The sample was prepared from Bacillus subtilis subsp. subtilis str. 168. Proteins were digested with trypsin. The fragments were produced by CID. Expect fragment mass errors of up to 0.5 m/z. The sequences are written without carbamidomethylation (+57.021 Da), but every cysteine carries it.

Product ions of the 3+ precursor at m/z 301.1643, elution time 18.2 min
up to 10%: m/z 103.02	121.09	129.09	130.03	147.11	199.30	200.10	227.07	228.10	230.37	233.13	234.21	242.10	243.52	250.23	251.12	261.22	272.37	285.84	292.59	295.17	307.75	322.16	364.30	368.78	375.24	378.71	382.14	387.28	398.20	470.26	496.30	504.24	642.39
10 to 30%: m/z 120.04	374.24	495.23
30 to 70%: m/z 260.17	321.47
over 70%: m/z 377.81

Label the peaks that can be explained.
147.11 [y1]; 260.17 [y2]; 504.24 [y4]; 377.81 [y6^2+]; 398.20 [b3]; 129.09 [y1-18]; 233.13 [a2]; 321.47 [y5^2+ or b5^2+]; 120.04 [imm(F)]

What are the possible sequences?
FLHEDLK
Match probability: 0.99

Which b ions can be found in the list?
b3.

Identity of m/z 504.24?
The ion y4 accounts for m/z 504.24: the last 4 residues (EDLK), charge 1+.

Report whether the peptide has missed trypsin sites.
Missed sites: 0.